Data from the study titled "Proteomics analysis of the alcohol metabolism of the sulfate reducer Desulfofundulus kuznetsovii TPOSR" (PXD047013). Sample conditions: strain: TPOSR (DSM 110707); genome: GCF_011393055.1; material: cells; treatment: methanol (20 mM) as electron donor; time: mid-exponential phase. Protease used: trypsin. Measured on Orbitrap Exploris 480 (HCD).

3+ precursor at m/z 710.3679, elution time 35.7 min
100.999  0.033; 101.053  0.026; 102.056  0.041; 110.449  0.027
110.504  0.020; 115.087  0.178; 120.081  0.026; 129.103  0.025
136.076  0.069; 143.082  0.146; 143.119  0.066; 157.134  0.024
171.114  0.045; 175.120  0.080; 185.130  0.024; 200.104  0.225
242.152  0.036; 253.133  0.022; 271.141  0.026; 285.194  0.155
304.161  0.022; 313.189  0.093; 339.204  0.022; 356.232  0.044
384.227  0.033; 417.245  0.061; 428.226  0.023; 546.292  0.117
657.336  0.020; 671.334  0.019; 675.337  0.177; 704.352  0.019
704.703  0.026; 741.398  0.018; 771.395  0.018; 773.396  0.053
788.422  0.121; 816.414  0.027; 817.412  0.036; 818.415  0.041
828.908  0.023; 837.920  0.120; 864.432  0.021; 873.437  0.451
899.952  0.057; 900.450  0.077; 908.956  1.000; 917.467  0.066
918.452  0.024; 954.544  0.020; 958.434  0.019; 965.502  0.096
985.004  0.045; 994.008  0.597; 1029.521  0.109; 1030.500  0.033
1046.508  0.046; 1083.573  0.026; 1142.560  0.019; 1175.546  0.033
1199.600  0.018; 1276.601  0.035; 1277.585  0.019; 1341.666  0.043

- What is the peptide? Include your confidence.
  AAGLAAERITEEELEELER 99%

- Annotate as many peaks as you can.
  102.056 (Imm-E), 115.087 (a2), 143.082 (b2), 143.119 (internal-GL-28), 157.134 (internal-LA-28), 171.114 (internal-GL), 175.120 (y1), 185.130 (internal-LA), 200.104 (b3), 242.152 (internal-AGL), 285.194 (a4), 304.161 (y2), 313.189 (b4), 356.232 (a5), 384.227 (b5), 417.245 (y3), 428.226 (internal-AAER), 546.292 (y4), 671.334 (b13^2), 675.337 (y5), 771.395 (y6-17), 773.396 (y12^2), 788.422 (y6), 828.908 (y13-18^2), 837.920 (y13^2), 864.432 (y14-18^2), 873.437 (y14^2), 899.952 (y15-18^2), 900.450 (y15-17^2), 908.956 (y15^2), 917.467 (y7), 954.544 (b10), 965.502 (y16^2), 985.004 (y17-18^2), 994.008 (y17^2), 1029.521 (y18^2), 1046.508 (y8), 1175.546 (y9), 1276.601 (y10), 1341.666 (b13)

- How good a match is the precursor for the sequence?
  Calculation gives m/z 710.3622, hence an error of +8.0 ppm.

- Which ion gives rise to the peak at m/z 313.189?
  The peak at m/z 313.189 belongs to b4, i.e. the first 4 residues (AAGL), charge 1+.